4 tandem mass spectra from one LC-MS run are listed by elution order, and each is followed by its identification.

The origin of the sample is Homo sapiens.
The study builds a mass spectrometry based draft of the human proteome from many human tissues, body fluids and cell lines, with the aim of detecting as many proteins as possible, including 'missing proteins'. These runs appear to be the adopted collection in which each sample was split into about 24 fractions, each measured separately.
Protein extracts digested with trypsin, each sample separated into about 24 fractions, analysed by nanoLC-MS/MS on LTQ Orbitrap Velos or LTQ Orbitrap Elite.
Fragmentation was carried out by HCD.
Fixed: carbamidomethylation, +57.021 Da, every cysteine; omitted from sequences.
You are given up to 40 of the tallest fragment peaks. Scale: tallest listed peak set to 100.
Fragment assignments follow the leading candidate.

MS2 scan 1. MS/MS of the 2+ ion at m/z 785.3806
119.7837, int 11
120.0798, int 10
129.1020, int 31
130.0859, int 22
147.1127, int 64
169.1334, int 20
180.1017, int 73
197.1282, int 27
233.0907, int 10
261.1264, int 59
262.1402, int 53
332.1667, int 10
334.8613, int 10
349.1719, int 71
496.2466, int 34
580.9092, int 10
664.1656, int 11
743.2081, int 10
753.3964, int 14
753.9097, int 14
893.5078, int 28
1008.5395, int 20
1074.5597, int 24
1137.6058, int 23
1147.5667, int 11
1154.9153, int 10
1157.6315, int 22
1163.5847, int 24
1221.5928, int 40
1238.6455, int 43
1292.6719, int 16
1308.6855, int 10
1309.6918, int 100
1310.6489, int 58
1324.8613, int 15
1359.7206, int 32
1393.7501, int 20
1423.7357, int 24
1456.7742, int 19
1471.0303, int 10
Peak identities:
- y1, 147.1127
- y2, 262.1402
- y3, 349.1719
- b2, 261.1264
- b3, 332.1667
- b10, 1221.5928
- y1-H2O, 129.1020
- y1-NH3, 130.0859
- b2-CH4SO, 197.1282
- F immonium, 120.0798
Best match: IM[+15.9949]ATEDRQLFSDK
Confidence in the match: almost certain
Mass error: -2.4 ppm | Protein: Carbamoyl-phosphate synthase [ammonia], mitochondrial (CPS1, P31327)

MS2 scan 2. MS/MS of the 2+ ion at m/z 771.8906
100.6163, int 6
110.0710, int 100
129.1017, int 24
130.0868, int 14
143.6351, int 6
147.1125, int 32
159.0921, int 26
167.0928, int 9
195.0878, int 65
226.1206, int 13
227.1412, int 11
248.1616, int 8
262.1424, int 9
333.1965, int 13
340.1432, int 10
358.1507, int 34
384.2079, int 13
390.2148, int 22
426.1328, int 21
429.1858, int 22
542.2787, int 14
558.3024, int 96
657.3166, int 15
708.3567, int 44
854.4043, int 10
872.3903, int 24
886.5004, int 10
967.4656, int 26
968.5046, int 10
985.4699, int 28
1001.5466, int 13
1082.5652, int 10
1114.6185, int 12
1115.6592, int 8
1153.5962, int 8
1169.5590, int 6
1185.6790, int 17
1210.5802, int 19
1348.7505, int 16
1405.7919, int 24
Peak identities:
- y1, 147.1125
- y2, 333.1965
- y3, 390.2148
- y5, 558.3024
- b2, 195.0878
- b3, 358.1507
- b4, 429.1858
- b5, 542.2787
- b8, 872.3903
- b9, 985.4699
- b12, 1210.5802
- y1-H2O, 129.1017
- y1-NH3, 130.0868
- b3-H2O, 340.1432
- b9-H2O, 967.4656
- a2, 167.0928
- internal PAG, 226.1206
- H immonium, 110.0710
- W immonium, 159.0921
Best match: HGYALDNTLPAGWK
Confidence in the match: almost certain
Mass error: +2.6 ppm | Protein: Carbamoyl-phosphate synthase [ammonia], mitochondrial (CPS1, P31327)

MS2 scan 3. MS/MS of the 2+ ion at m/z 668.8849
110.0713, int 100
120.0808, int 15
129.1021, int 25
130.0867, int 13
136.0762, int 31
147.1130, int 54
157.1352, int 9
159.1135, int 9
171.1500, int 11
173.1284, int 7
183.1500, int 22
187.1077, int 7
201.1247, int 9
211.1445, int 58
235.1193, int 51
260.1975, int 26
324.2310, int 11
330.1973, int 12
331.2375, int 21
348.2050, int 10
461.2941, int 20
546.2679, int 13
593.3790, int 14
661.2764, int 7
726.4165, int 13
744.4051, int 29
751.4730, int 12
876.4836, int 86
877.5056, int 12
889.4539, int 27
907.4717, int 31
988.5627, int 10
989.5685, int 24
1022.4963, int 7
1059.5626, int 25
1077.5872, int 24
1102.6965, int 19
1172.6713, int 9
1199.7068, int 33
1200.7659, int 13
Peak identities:
- y1, 147.1130
- y2, 260.1975
- y3, 331.2375
- y8, 876.4836
- y9, 989.5685
- y11, 1199.7068
- b2, 235.1193
- b3, 348.2050
- b7, 744.4051
- b8, 907.4717
- y1-H2O, 129.1021
- y1-NH3, 130.0867
- b3-H2O, 330.1973
- b8-H2O, 889.4539
- b10-H2O, 1059.5626
- internal PI-CO, 183.1500
- internal PI, 211.1445
- internal PII, 324.2310
- H immonium, 110.0713
- Y immonium, 136.0762
Best match: HPIIPADYVAIK
Confidence in the match: almost certain
Mass error: +0.1 ppm | Protein: Carbamoyl-phosphate synthase [ammonia], mitochondrial (CPS1, P31327)

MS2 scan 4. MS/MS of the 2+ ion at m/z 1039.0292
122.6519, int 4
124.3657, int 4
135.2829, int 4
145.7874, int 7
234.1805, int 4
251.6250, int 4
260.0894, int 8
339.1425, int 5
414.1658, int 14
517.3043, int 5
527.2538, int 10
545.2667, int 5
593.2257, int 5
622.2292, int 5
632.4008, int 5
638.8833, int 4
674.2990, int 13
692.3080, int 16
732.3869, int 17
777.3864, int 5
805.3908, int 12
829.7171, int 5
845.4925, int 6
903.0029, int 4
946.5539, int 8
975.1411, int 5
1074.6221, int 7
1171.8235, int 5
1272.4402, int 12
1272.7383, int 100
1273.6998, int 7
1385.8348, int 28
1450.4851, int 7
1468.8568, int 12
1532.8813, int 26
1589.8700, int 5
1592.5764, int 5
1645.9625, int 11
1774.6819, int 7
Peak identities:
- y5, 517.3043
- y7, 732.3869
- y8, 845.4925
- b3, 260.0894
- b6, 545.2667
- b7, 692.3080
- b8, 805.3908
- b5-H2O, 414.1658
- b6-H2O, 527.2538
- b7-H2O, 674.2990
- a8, 777.3864
Best match: SGDATLM[+15.9949]LPTQTISQGAIEK
Confidence in the match: highly likely
Mass error: +1.4 ppm | Protein: Carbamoyl-phosphate synthase [ammonia], mitochondrial (CPS1, P31327)